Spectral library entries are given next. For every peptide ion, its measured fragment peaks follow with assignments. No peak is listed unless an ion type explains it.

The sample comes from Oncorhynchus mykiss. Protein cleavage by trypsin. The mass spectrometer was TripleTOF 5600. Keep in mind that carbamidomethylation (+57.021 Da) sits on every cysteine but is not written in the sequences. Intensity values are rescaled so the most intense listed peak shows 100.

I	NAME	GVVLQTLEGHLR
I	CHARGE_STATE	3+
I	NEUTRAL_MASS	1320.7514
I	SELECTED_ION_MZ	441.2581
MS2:
213.158  11 [internal VL] / 256.165  21 [b3] /
343.198  18 [internal LQT] / 425.260  14 [y3] /
468.755  20 [y8-NH3++] / 477.258  28 [y8++] /
533.813  25 [y9++] / 611.322  28 [y5] /
706.396  7 [y6-H2O] / 724.409  50 [y6] /
808.440  7 [y7-NH3] / 825.449  100 [y7] /
935.508  37 [y8-H2O] / 953.522  21 [y8] /
1165.665  71 [y10]
$$$$
Assignment confidence: 0.99

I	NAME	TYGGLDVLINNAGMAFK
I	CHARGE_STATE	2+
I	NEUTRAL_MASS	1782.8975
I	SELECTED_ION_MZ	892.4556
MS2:
228.134  12 [internal IN] / 237.124  86 [a2] /
260.109  11 [internal AGM] / 265.119  17 [b2] /
278.115  9 [internal YGG] / 286.140  8 [internal GLD] /
294.183  22 [y2] / 304.129  6 [b3-H2O] /
343.164  38 [internal GGLD] / 357.155  7 [internal NNAG] /
365.222  23 [y3] / 379.163  17 [b4] /
413.217  7 [internal INNA] / 441.273  6 [internal LDVL] /
474.240  8 [b5-H2O] / 496.260  13 [y4] /
553.289  33 [y5] / 589.253  20 [b6-H2O] /
607.272  17 [b6] / 624.321  24 [y6] /
688.341  14 [b7-H2O] / 706.333  7 [b7] /
738.354  21 [y7] / 835.375  11 [y8-NH3] /
852.406  72 [y8] / 948.467  7 [y9-NH3] /
965.478  100 [y9] / 1078.565  97 [y10] /
1177.638  30 [y11] / 1292.669  48 [y12] /
1405.764  12 [y13] / 1462.761  6 [y14]
$$$$
Assignment confidence: 0.99

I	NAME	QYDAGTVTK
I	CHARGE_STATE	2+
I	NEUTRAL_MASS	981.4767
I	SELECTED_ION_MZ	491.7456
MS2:
230.149  6 [y2-H2O] / 248.160  36 [y2] /
264.134  14 [a2] / 275.104  8 [b2-NH3] /
390.129  31 [b3-NH3] / 448.272  8 [y4] /
505.290  59 [y5] / 576.336  31 [y6] /
691.365  100 [y7] / 818.356  6 [b8-H2O] /
819.338  6 [b8-NH3]
$$$$
Assignment confidence: 0.99

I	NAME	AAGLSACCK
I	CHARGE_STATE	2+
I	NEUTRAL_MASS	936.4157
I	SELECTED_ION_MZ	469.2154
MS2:
242.151  3 [internal AGL] / 258.147  2 [internal GLS] /
285.194  13 [a4] / 307.145  14 [y2] /
313.121  1 [y5++] / 313.191  7 [b4] /
329.183  2 [internal AGLS] / 389.178  3 [y7-H2O++] /
398.177  2 [y7++] / 400.214  1 [b5] /
460.207  4 [parent-H2O++] / 467.175  15 [y3] /
538.211  18 [y4] / 607.237  2 [y5-H2O] /
625.241  100 [y5] / 738.328  11 [y6] /
777.349  3 [y7-H2O] / 795.348  62 [y7] /
866.384  7 [y8]
$$$$
Assignment confidence: 0.99

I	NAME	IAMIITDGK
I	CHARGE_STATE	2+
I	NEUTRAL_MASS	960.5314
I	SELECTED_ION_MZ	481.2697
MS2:
204.138  19 [y2] / 316.165  17 [b3] /
319.157  6 [y3] / 358.217  6 [internal MII] /
420.206  39 [y4] / 429.247  6 [b4] /
533.296  86 [y5] / 646.378  60 [y6] /
777.418  100 [y7] / 848.458  54 [y8]
$$$$
Assignment confidence: 0.90